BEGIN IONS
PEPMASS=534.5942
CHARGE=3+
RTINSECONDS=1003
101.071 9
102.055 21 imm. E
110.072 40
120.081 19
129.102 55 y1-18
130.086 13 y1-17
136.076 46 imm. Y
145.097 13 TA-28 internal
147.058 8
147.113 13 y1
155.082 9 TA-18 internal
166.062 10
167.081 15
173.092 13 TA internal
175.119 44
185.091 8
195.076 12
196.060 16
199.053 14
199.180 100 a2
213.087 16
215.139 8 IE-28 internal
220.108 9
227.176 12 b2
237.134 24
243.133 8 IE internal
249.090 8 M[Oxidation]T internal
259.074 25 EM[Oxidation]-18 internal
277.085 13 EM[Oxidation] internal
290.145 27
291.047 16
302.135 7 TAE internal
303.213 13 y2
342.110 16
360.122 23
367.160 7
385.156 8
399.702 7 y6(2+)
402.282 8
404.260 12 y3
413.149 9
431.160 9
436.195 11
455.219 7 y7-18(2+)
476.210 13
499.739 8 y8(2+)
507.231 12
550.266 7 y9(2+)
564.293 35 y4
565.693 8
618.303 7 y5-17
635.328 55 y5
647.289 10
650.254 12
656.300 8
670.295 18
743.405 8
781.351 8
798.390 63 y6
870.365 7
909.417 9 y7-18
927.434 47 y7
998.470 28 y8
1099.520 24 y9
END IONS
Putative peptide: LIEM[Oxidation]TAEYAC[Carbamidomethyl]TRK 0.99
PTMs: oxidation on M4 and carbamidomethylation on C10
Monoisotopic mass: 1600.7589 Da
From protein: Complex I assembly factor ACAD9, mitochondrial (ACAD9, Q9H845)
Protein's organism: Homo sapiens
Residues the ladder does not order: E3-M4

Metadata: Species of origin: Homo sapiens. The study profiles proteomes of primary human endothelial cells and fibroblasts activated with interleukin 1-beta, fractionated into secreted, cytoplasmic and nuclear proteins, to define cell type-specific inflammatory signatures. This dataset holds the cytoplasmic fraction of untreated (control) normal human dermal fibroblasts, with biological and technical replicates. Conditions of this sample: material: primary fibroblasts; treatment: untreated control; extract: cytoplasmic fraction; method: LC-MS/MS data-dependent, Q Exactive, label-free. The peptides result from digestion with trypsin. The spectra were recorded with HCD fragmentation.